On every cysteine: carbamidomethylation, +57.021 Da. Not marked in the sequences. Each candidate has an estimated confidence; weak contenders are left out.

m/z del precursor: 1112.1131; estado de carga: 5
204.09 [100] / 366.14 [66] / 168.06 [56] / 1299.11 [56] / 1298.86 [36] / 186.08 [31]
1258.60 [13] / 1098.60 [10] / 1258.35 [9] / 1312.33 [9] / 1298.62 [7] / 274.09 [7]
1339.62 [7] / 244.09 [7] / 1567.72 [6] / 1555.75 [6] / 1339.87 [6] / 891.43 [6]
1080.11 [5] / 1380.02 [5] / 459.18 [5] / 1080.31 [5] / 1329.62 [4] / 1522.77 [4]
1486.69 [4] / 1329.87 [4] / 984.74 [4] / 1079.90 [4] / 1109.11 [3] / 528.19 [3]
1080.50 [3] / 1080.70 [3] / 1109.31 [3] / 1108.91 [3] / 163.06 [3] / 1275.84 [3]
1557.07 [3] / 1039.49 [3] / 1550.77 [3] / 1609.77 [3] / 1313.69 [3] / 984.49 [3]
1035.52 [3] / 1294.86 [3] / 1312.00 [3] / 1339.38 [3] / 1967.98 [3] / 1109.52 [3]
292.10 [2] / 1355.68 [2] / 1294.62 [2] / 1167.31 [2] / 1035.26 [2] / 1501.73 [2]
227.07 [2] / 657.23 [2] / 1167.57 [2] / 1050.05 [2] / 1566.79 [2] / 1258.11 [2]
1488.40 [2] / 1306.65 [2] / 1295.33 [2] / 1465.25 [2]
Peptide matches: no reliable match

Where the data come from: Proteolytic enzyme: trypsin. Fragmentation = HCD.